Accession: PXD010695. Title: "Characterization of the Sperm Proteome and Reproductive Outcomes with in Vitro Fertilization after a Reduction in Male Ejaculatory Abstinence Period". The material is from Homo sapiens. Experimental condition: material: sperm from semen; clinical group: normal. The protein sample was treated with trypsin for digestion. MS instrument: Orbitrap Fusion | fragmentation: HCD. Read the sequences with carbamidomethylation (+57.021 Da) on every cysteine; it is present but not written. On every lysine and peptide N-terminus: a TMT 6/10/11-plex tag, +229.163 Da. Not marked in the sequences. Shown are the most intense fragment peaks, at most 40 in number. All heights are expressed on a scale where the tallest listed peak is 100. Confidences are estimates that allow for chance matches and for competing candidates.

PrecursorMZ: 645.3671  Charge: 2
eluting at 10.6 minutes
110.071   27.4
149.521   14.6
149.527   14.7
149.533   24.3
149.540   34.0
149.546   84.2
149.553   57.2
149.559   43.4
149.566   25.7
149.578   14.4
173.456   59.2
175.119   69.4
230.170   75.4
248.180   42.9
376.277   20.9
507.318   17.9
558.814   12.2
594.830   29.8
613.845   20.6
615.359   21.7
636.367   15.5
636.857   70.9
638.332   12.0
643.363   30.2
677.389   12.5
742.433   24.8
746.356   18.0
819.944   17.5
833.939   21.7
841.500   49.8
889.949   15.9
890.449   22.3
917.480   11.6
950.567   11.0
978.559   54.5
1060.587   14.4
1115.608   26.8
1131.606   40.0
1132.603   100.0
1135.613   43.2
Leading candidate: GNLEVVHHR (confidence 95%)
Modifications: only the fixed ones
Error: -0.5 ppm
Matched intensity: 34%
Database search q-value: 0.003
Protein match: Elongator complex protein 1 (ELP1, O95163)
Protein positions: 714-722
Precursor neutral mass: 1288.720 Da
Residues the ladder does not order: G1-E4
Peak labels: 110.071 -> imm H, 175.119 -> y1, 230.170 -> intact tag, 636.367 -> precursor-H2O(2+), 636.857 -> precursor-NH3(2+), 643.363 -> b4, 742.433 -> b5, 841.500 -> b6, 950.567 -> a7, 978.559 -> b7, 1115.608 -> b8